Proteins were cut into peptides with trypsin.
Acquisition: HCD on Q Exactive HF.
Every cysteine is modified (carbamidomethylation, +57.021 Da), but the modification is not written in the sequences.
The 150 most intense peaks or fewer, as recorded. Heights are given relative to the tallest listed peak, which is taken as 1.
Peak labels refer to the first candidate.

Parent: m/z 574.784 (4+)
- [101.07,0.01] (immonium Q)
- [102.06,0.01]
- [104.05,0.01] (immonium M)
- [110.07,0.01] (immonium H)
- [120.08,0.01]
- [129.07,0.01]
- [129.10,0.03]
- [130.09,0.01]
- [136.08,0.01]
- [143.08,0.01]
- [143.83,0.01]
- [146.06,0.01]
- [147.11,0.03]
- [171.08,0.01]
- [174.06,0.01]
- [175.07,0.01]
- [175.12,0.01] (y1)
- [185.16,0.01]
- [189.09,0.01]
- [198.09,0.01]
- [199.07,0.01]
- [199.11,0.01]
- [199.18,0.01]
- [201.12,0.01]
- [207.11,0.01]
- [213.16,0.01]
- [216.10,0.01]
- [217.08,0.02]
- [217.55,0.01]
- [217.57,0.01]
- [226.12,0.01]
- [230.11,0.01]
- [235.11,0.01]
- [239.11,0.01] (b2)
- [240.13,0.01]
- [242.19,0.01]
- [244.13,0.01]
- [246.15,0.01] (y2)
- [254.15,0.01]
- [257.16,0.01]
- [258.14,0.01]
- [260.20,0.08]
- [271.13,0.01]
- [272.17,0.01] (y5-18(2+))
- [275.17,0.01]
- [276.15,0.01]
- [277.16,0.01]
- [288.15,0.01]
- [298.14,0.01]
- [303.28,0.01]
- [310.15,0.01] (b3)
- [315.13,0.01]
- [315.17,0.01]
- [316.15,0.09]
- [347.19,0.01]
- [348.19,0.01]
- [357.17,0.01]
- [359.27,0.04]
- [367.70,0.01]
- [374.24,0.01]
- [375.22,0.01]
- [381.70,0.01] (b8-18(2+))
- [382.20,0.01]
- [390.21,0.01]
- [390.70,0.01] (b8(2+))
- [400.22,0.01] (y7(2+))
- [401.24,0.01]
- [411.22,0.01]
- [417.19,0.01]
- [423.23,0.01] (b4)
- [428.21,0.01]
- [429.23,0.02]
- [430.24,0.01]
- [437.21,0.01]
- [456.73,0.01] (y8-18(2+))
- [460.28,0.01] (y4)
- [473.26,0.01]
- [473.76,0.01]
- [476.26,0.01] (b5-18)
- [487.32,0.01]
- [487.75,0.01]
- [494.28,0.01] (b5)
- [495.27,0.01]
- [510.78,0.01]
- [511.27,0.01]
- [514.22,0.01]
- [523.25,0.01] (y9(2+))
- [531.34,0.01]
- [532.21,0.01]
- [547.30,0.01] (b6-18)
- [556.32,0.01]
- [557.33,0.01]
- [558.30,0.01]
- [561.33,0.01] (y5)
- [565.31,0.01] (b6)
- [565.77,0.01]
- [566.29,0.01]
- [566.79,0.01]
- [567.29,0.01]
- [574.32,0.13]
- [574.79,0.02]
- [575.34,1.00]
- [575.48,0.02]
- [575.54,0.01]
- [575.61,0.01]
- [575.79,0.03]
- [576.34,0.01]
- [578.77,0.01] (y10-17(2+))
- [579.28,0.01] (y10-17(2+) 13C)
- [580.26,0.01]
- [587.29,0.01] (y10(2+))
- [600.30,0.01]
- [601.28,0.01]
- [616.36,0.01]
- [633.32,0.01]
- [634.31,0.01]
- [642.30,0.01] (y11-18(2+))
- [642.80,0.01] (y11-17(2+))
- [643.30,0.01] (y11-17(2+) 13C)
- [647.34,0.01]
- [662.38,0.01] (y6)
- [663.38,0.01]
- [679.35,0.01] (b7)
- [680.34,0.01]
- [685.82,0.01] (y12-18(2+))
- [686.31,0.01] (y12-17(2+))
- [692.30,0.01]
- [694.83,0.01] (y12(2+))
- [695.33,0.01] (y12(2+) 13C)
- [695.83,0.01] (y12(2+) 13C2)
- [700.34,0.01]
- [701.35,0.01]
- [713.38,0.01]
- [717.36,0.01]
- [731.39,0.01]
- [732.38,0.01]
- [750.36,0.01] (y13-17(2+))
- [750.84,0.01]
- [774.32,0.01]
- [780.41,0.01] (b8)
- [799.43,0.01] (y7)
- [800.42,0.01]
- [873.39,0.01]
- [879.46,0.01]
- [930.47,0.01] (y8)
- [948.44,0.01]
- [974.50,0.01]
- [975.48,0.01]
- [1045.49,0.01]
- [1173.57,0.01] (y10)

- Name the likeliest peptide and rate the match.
  HTALAANTQSQQN(deam)MHTTTLAR
Chance of being right: 95%

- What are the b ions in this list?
  b2, b3, b4, b5, b6, b7 and b8.

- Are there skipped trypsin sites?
  None.